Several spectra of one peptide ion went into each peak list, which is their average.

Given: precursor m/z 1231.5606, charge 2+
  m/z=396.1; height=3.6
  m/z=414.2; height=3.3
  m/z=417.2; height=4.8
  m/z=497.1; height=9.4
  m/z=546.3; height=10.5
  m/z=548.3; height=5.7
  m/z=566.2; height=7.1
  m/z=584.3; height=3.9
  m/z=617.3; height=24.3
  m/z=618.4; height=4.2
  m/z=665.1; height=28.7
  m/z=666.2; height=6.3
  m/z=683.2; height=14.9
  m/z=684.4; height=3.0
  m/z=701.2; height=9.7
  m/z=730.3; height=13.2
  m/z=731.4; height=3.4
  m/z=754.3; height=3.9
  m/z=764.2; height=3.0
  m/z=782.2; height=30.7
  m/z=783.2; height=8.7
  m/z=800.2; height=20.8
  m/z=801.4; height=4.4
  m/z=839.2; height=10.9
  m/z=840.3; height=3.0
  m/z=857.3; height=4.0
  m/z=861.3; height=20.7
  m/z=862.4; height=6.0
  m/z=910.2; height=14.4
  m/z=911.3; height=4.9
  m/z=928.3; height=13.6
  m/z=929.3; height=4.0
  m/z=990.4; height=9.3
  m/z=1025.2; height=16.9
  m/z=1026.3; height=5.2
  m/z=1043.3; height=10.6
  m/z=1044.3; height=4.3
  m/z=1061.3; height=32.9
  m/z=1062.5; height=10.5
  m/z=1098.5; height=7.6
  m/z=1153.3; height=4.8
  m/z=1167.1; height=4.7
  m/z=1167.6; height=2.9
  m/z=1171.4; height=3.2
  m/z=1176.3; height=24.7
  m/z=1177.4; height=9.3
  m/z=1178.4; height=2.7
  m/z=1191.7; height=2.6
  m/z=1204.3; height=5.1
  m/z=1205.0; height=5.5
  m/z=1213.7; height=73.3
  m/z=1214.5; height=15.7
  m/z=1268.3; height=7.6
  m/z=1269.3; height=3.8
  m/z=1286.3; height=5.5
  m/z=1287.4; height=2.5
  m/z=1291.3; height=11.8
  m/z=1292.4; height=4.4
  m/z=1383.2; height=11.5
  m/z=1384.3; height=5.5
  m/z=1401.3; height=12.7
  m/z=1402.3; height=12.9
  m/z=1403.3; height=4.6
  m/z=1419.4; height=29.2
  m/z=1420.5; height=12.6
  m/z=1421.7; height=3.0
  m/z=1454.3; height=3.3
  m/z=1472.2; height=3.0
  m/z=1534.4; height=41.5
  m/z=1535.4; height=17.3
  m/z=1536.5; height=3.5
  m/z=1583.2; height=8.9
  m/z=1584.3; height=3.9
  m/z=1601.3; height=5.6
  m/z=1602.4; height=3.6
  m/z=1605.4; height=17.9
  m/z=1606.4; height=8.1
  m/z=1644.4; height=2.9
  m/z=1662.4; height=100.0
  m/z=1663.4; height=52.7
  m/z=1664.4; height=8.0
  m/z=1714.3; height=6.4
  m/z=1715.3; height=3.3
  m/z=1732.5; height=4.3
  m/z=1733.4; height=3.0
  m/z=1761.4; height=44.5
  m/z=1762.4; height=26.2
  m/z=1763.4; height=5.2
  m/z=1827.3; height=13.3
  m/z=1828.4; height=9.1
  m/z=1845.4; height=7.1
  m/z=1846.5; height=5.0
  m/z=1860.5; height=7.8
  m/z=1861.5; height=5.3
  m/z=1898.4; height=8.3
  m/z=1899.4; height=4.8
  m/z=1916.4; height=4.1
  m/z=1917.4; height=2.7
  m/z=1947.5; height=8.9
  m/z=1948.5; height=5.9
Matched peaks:
y3	417.2
y4	546.3
y5	617.3
y6	730.3
y7	861.3
y8	990.4
y9	1061.3
y10	1176.3
y11	1291.3
y12	1419.4
y13	1534.4
y14	1605.4
y15	1662.4
y16	1761.4
y17	1860.5
y18	1947.5
y20++	1098.5
b6	701.2
b7	800.2
b8	857.3
b9	928.3
b10	1043.3
b11	1171.4
b12	1286.3
b13	1401.3
b15	1601.3
b16	1732.5
b17	1845.4
y12-NH3	1402.3
y15-H2O	1644.4
b3-H2O	396.1
b4-H2O	497.1
b6-H2O	683.2
b7-H2O	782.2
b8-H2O	839.2
b9-H2O	910.2
b10-H2O	1025.2
b11-H2O	1153.3
b12-H2O	1268.3
b13-H2O	1383.2
b14-H2O	1454.3
b18-H2O	1898.4
y5 iso1	618.4
y6 iso1	731.4
b7-H2O iso1	783.2
b8-H2O iso1	840.3
y7 iso1	862.4
b9-H2O iso1	911.3
b9 iso1	929.3
b10-H2O iso1	1026.3
y9 iso1	1062.5
y10 iso1	1177.4
b12 iso1	1287.4
y11 iso1	1292.4
y12-NH3 iso1	1403.3
y12 iso1	1420.5
y13 iso1	1535.4
b15 iso1	1602.4
y14 iso1	1606.4
y15 iso1	1663.4
b16 iso1	1733.4
y16 iso1	1762.4
b17 iso1	1846.5
y17 iso1	1861.5
b18-H2O iso1	1899.4
y18 iso1	1948.5
Suggested sequence: EHFTSVVGADQDDAEMLAEELR, probability 99%
Modifications: none
Bonds covered: 17 of 21
Protein match: Catabolite repressor/activator (cra, P0ACP1)
Position in protein: 154-175
Species: Escherichia coli
Residues whose order the peaks leave open: E1-H2, F3-T4, E20-R22

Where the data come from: Organism(s): Escherichia coli. Fragmentation technique: CID. Fragment masses are of low resolution, good to about 0.5 m/z.